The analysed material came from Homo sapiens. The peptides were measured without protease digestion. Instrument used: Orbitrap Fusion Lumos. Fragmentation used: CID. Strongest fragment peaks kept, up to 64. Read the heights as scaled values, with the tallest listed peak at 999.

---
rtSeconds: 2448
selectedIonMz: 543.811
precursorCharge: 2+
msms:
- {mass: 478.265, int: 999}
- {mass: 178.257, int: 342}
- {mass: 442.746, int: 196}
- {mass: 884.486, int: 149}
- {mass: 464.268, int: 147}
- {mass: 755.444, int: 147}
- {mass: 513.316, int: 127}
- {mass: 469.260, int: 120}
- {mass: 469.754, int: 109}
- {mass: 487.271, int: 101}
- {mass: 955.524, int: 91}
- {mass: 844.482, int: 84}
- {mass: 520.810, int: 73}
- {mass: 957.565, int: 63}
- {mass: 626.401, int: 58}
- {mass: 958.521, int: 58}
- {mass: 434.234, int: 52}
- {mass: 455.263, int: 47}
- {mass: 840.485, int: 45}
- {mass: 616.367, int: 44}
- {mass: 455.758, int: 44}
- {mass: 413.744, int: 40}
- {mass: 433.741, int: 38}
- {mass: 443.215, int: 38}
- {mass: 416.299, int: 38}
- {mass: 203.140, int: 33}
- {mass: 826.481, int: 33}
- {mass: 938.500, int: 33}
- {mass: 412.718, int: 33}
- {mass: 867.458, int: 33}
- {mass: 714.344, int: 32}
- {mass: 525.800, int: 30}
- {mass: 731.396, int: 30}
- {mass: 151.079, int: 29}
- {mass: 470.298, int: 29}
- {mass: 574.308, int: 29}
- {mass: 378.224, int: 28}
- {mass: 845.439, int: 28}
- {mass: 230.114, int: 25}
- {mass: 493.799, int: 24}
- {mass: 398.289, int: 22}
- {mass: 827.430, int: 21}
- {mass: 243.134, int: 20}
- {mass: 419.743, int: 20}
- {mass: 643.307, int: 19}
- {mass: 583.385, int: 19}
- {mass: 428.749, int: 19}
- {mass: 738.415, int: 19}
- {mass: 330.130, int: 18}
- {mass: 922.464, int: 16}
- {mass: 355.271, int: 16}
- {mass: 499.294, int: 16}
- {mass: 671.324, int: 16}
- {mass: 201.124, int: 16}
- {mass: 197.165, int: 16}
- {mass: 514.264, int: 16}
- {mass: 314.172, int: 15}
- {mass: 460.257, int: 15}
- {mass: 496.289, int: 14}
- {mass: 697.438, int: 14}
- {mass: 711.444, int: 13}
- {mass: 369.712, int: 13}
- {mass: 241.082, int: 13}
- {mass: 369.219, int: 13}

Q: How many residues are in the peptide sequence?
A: The peptide has 9 residues.

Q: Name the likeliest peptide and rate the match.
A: KIRDIEEAI [confident, 98%]

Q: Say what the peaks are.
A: y2 203.140, internal IE 243.134, y3-H2O 314.172, internal EEA 330.130, b6-H2O^2+ 369.219, b6-NH3^2+ 369.712, b6^2+ 378.224, b3 398.289, b7-H2O^2+ 433.741, b7-NH3^2+ 434.234, b7^2+ 442.746, y4-H2O 443.215, b8-H2O^2+ 469.260, b8-NH3^2+ 469.754, b8^2+ 478.265, b4-NH3 496.289, b4 513.316, internal RDIE 514.264, y5 574.308, b5 626.401, y6-H2O 671.324, b6-NH3 738.415, b6 755.444, y7-H2O 827.430, y7 845.439, b7-NH3 867.458, b7 884.486, b8-NH3 938.500, b8 955.524, y8 958.521
Likely also present: KIIDIQEKV [z=2] - b3 355.271, b4 470.298, b5 583.385, y5 616.367, b6 711.444, y6 731.396, b7 840.485, y7 844.482, y8 957.565